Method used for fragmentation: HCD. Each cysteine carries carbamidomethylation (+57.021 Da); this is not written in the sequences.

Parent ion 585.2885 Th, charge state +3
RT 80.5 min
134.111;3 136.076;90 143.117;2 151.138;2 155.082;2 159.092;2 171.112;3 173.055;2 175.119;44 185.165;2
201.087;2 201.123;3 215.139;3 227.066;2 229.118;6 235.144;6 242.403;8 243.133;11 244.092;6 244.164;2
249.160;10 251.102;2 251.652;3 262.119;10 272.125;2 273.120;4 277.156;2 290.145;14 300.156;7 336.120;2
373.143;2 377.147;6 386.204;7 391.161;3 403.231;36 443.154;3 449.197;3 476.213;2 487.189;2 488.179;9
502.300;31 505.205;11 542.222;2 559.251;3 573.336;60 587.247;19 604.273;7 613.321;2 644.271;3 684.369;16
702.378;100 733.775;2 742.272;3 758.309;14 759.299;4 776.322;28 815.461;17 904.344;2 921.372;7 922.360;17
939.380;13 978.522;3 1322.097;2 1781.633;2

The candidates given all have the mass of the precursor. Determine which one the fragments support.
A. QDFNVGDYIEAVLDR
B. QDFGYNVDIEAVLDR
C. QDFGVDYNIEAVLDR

The answer is QDFNVGDYIEAVLDR, option A. The counts of b and y ions that match are 15 for A, 11 for B and 11 for C.

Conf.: 0.99
Peak annotations: 702.378 [y6]; 136.076 [imm(Y)]; 573.336 [y5]; 175.119 [y1]; 403.231 [y3]; 502.300 [y4]; 776.322 [b7]; 587.247 [b5-NH3]; 922.360 [b8-NH3]; 815.461 [y7]; 684.369 [y6-H2O]; 290.145 [y2]; 758.309 [b7-H2O]; 939.380 [b8]; 505.205 [b4]; 243.133 [internal-IE]; 262.119 [internal-FN]; 249.160 [internal-YI-CO]; 488.179 [b4-NH3]; 300.156 [internal-EAV]; 604.273 [b5]; 921.372 [b8-H2O]; 386.204 [y3-NH3]; 377.147 [internal-DFN]; 229.118 [internal-LD]; 244.092 [b2]; 273.120 [y2-NH3]; 759.299 [b7-NH3]; 215.139 [internal-IE-CO]; 201.123 [internal-LD-CO]; 978.522 [y8]; 391.161 [b3]; 171.112 [internal-AV]; 644.271 [b6-NH3]; 251.652 [y4^2]; 143.117 [internal-AV-CO]; 476.213 [internal-DFNV]; 272.125 [internal-VGD]; 173.055 [internal-GD]; 227.066 [b2-NH3]; 336.120 [internal-GDY]; 487.189 [b4-H2O]; 201.087 [internal-EA]; 277.156 [internal-YI]